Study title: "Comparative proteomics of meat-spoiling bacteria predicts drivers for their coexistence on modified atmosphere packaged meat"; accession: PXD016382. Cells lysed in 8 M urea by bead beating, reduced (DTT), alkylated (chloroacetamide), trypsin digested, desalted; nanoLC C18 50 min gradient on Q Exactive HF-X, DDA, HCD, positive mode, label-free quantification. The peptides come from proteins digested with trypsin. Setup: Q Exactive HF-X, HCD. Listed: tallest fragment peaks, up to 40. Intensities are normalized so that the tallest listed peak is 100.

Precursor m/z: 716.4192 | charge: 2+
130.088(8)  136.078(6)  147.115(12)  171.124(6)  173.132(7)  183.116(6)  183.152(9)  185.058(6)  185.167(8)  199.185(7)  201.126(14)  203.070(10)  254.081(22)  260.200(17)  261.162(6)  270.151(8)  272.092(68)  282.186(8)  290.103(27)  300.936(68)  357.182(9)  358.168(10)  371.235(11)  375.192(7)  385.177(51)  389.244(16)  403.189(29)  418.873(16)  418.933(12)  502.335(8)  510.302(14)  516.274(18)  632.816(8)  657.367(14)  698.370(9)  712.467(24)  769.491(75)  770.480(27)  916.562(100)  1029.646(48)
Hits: {"DSSLLFGPLLEIK": "high"}
Modified residues: none; Chemical formula: C67H110N14O20; Calculated mass: 1430.8021 Da; Intensity explained: 68%; Backbone bonds with an ion: 10 of 12; Order not shown by the fragments: D1-S2, P8-L9
Peaks accounted for:
y8	916.562
y7	769.491
b3-H2O	272.092
b4-H2O	385.177
y9	1029.646
b4	403.189
b3	290.103
y6	712.467
b5	516.274
y2	260.200
y3	389.244
SL internal	201.126
y1	147.115
y3-H2O	371.235
b2	203.070
y1-NH3	130.088
y4	502.335
a4	375.192
SL-CO internal	173.132
LF internal	261.162
SL-H2O internal	183.116
b2-H2O	185.058